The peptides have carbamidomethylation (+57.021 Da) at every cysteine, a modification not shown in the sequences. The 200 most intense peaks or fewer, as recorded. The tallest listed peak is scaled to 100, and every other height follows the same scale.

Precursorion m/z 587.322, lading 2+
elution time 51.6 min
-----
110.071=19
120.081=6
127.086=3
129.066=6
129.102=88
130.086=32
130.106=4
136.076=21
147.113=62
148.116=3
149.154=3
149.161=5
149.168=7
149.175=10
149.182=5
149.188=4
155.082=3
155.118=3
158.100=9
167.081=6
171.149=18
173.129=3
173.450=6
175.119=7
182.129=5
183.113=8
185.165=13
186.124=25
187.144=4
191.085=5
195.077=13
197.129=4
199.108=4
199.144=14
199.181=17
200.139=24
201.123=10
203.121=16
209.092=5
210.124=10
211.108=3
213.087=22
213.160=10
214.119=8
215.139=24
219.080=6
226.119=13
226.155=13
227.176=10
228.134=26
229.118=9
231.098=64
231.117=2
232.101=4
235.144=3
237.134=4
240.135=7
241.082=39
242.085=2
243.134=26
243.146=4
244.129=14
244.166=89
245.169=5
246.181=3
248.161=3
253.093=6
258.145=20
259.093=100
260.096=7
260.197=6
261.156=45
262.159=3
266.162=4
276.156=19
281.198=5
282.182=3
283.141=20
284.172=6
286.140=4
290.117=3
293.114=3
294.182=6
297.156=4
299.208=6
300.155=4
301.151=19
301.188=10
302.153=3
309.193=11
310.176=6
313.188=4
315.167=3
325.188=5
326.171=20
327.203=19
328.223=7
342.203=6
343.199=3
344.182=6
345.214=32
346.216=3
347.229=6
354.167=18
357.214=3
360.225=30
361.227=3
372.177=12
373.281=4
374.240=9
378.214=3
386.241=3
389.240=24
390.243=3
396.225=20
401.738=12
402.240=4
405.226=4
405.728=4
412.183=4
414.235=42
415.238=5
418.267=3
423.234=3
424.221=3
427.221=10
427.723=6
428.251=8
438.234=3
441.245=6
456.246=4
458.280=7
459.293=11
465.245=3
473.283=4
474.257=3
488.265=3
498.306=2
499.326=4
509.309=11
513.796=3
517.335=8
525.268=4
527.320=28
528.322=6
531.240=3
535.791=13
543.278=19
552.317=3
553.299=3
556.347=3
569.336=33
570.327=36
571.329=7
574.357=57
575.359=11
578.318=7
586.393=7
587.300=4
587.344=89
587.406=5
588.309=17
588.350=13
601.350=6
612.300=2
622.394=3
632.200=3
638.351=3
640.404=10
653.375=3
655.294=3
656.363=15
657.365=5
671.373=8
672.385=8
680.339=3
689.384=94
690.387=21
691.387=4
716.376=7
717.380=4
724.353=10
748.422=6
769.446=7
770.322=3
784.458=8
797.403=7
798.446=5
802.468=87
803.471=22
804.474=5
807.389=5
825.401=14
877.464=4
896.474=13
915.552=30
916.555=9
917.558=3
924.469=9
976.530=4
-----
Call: EEILDGKIEK
Match probability: 0.99
Modifications: none
Monoisotopic mass: 1172.6289 Da
Cleavages seen: 8 of 9
Neutral mass: 1172.629 Da
Stretches of unproven order: none
Fragment ions:
147.113,y1
276.156,y2
389.240,y3
517.335,y4
574.357,y5
689.384,y6
802.468,y7
401.738,y7^2
915.552,y8
458.280,y8^2
259.093,b2
372.177,b3
129.102,y1-H2O
130.086,y1-NH3
258.145,y2-H2O
499.326,y4-H2O
556.347,y5-H2O
671.373,y6-H2O
784.458,y7-H2O
513.796,y9-H2O^2
241.082,b2-H2O
354.167,b3-H2O
231.098,a2
344.182,a3
578.318,prec-H2O^2
286.140,internal-LDG
299.208,internal-GKI
301.151,internal-DGK
342.203,internal-ILD
414.235,internal-LDGK
428.251,internal-GKIE
130.106,y1-H2O+i
148.116,y1+i
232.101,a2+i
242.085,b2-H2O+i
260.096,b2+i
302.153,internal-DGK+i
390.243,y3+i
402.240,y7^2+i
415.238,internal-LDGK+i
575.359,y5+i
690.387,y6+i
691.387,y6+2i
803.471,y7+i
804.474,y7+2i
916.555,y8+i
917.558,y8+2i

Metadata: This sample is of Fusobacterium nucleatum subsp. nucleatum ATCC 23726 origin. Gel band excision with in-gel trypsin digestion, or reduction/alkylation, acetone precipitation, Lys-C/trypsin digestion of total protein; nanoLC-MS/MS on Orbitrap Fusion ETD with EASY-nLC 1000; MaxQuant label-free quantification. The sample: strain: ATCC 23726; material: cells; genome: NZ_CP028109.1. The protease used was trypsin. Instrument: Orbitrap Fusion, HCD.